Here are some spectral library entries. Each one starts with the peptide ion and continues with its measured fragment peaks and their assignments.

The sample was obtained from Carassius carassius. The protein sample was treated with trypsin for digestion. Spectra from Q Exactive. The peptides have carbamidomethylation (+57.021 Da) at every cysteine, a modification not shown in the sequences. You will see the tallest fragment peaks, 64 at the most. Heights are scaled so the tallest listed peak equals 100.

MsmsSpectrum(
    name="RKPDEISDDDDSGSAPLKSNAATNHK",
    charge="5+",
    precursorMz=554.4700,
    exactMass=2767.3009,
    ions=[(156.0769,8),(162.6120,4),(173.1287,4,"internal-IS-CO"),(175.1192,9),(183.1493,17),(185.1035,5),(201.1234,7,"internal-IS"),(226.1553,6,"internal-KP"),(274.0927,9),(338.1838,4),(341.1474,5),(356.2100,9),(418.6548,4),(471.2352,4,"b8++"),(497.2871,8,"b4+"),(504.9980,7),(522.2847,9),(522.6069,9),(549.6012,6),(596.3213,16),(620.2839,8),(626.3383,16,"y12++"),(627.3022,7),(641.3160,5),(659.3226,10),(661.3473,10,"y13-NH3++"),(698.3821,14,"y14++"),(698.8580,7),(699.3691,8),(709.8563,10),(733.3693,4,"y15-NH3++"),(734.8575,8),(735.3492,4),(739.4117,12,"b6+"),(740.4048,4),(741.3166,8),(755.3796,4,"y7+"),(762.3981,3),(809.8514,4),(811.4301,13),(812.4236,7),(842.4149,20,"y8+"),(959.4897,15),(970.5009,4,"y9+"),(1021.5588,38),(1047.5007,20),(1056.4918,28,"b9+"),(1097.5425,20),(1135.5396,16,"b22++"),(1163.6206,18,"y11-NH3+"),(1171.5228,38,"b10+"),(1180.6440,100,"y11+"),(1232.6072,13),(1251.6791,5,"y12+"),(1265.6289,36),(1286.5454,52,"b11+"),(1288.6333,21),(1378.6180,9),(1381.6597,6),(1499.6464,25,"b14-H2O+"),(1562.8385,47),(1661.8187,42),(2560.2344,27),(2708.4045,4)]
)
Confidence: 99%

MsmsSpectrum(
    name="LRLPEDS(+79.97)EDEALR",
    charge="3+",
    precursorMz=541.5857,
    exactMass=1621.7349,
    ions=[(158.0921,4,"y1-NH3+"),(162.4751,4),(162.5294,13),(162.5773,4),(166.6447,5),(168.1793,4),(175.1189,35,"y1+"),(179.7297,4),(181.0606,5),(220.5712,5),(226.6709,6),(227.1021,6,"internal-PE"),(253.0895,5),(253.1658,35,"b2-NH3+"),(270.1922,45,"b2+"),(283.0970,6),(286.1051,9),(287.5040,6),(288.2028,26,"y2+"),(314.0979,10),(316.2856,7),(342.2168,7,"y3-NH3+"),(359.2392,53,"y3+"),(383.2768,77,"b3+"),(401.1881,9,"y7-H3PO4++"),(418.6939,15),(447.7364,17),(461.7371,12,"b8-H3PO4++"),(485.8561,8),(488.2826,67,"y4+"),(508.2901,9),(508.9580,8),(509.2586,8),(519.2498,10,"b9-H3PO4++"),(546.8737,10),(581.3755,9,"a5+"),(603.3083,100,"y5+"),(609.3691,70,"b5+"),(650.0947,26),(714.3494,11),(724.3913,33,"b6+"),(793.4113,10),(916.4008,37,"y8-H3PO4+"),(1032.5251,11),(1506.7548,61),(1640.4590,14)]
)
Confidence: 99%

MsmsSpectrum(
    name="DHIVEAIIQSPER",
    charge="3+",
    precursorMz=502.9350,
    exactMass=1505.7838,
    ions=[(162.4146,1),(162.4582,2),(162.4699,4),(162.5190,2),(175.1189,13,"y1+"),(185.1638,1),(201.1098,2,"y3++"),(227.1013,2,"internal-PE"),(244.1268,2),(253.0931,18,"b2+"),(276.4976,2),(299.0616,8),(299.6505,4,"y5-H2O++"),(366.1760,27,"b3+"),(384.1876,8,"y3-NH3+"),(401.2141,14,"y3+"),(415.0365,3),(418.6022,5),(431.2309,4),(456.5633,3),(464.5775,2),(465.2461,15,"b4+"),(470.2488,11),(470.9170,3),(471.2216,3,"y4-NH3+"),(488.2469,56,"y4+"),(496.2721,3),(509.7838,3),(532.3795,3),(568.2972,3),(594.2849,18,"b5+"),(595.2980,3),(598.2949,11,"y5-H2O+"),(599.2823,18,"y5-NH3+"),(615.3951,3),(616.3043,88,"y5+"),(640.8286,3),(649.8549,11),(665.3240,100,"b6+"),(690.3622,3),(694.3442,3),(729.3872,45,"y6+"),(750.4105,4,"a7+"),(761.7661,3),(771.6603,4),(778.4097,56,"b7+"),(1163.2661,5),(1297.9429,4)]
)
Confidence: 99%

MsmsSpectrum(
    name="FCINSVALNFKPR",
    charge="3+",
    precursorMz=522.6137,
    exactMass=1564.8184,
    ions=[(162.5371,10),(162.7137,4),(165.1020,45),(167.0553,6),(171.0769,7),(175.1189,7,"y1+"),(219.0800,10),(224.0661,7),(245.0792,6),(246.1267,10),(272.1705,16,"y2+"),(291.0793,9),(299.0600,48),(301.1367,12),(301.8377,6),(302.0602,62),(308.1056,35,"b2+"),(315.1665,8,"internal-INS"),(331.1850,7),(337.1738,8),(347.9724,10),(360.0259,10),(371.7820,7),(375.2356,11),(384.1577,8),(388.9977,7),(416.0364,8),(417.1402,31),(418.6944,21),(418.7451,7),(423.2520,8,"y7++"),(438.5829,8),(445.1197,10),(456.7826,7),(463.1792,19),(473.7762,16),(546.8627,10),(547.3343,13,"y4+"),(573.8218,12),(599.1161,80),(601.1121,98),(616.4583,9),(629.8684,19,"y11++"),(649.7191,10),(650.1327,34),(661.3746,54,"y5+"),(723.0402,11),(774.4623,19,"y6+"),(833.0571,11),(845.5062,100,"y7+"),(1145.6200,16)]
)
Confidence: 99%

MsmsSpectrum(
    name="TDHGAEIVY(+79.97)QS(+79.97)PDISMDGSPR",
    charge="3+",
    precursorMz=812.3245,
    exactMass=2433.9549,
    ions=[(160.4305,4),(162.5661,13),(162.6208,4),(200.5847,5),(213.0864,6,"internal-PD"),(246.5176,7),(249.5244,7),(272.1735,8,"y2+"),(301.2273,6),(361.1493,9),(388.9502,7),(416.2245,13,"y4+"),(418.7810,9),(420.7064,8),(420.7825,8),(531.2540,11,"y5+"),(537.7490,10,"y10++"),(546.9957,11),(611.2410,36,"b6+"),(625.2957,10),(650.2420,16),(650.3344,9),(662.2991,11,"y6+"),(696.3264,12,"a7+"),(706.3226,13,"b7-H2O+"),(724.3242,58,"b7+"),(749.3214,100,"y7+"),(823.3921,89,"b8+"),(862.4103,20,"y8+"),(986.4474,34),(1430.3907,14),(1535.5369,15)]
)
Confidence: 99%